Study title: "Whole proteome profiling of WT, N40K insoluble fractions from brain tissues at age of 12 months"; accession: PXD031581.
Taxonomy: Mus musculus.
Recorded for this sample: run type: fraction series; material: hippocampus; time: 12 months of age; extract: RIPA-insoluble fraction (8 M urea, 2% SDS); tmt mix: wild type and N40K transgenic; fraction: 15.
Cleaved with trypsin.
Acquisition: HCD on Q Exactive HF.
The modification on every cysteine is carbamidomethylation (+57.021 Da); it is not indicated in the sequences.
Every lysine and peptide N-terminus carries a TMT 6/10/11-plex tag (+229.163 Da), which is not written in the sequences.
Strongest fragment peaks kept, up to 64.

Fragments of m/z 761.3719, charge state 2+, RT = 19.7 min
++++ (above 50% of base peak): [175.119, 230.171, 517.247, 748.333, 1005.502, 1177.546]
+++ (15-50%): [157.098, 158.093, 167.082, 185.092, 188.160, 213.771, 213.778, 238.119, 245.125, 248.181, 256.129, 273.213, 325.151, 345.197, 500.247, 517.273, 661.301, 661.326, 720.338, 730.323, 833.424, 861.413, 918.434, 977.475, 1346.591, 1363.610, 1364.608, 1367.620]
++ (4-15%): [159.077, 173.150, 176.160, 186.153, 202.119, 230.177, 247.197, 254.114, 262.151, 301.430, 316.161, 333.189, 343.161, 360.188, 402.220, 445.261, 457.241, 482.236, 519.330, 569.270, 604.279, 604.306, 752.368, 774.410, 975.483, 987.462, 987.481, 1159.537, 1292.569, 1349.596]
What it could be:
1. DGDSGSLGSPSASR | high, 99%
Mods: only the fixed ones
Monoisotopic mass: 1520.7270 Da
Cleavages seen: 12 of 13
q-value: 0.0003
Source protein: Sphingomyelin phosphodiesterase 3 (Smpd3, Q9JJY3)
Protein positions: 284-297
Species: Mus musculus
Precursor neutral mass: 1520.729 Da
Peaks accounted for:
ion	m/z
internal-SP-CO	157.10
y1-NH3	158.09
internal-SA	159.08
internal-SP-H2O	167.08
y1	175.12
internal-SP	185.09
whole tag	230.17
internal-PSA-H2O	238.12
y2-NH3	245.13
internal-PSA	256.13
y2	262.15
y3-NH3	316.16
y3	333.19
internal-SPSA	343.16
b1	345.20
b2	402.22
y5-NH3	500.25
b3	517.25
y5	517.27
b4	604.28
y6	604.31
b5	661.30
y7	661.33
a6	720.34
b6-H2O	730.32
b6	748.33
parent-H2O^2	752.37
y8	774.41
a7	833.42
b7	861.41
b8	918.43
b9-H2O	987.46
y11-H2O	987.48
y11	1005.50
y13-H2O	1159.54
y13	1177.55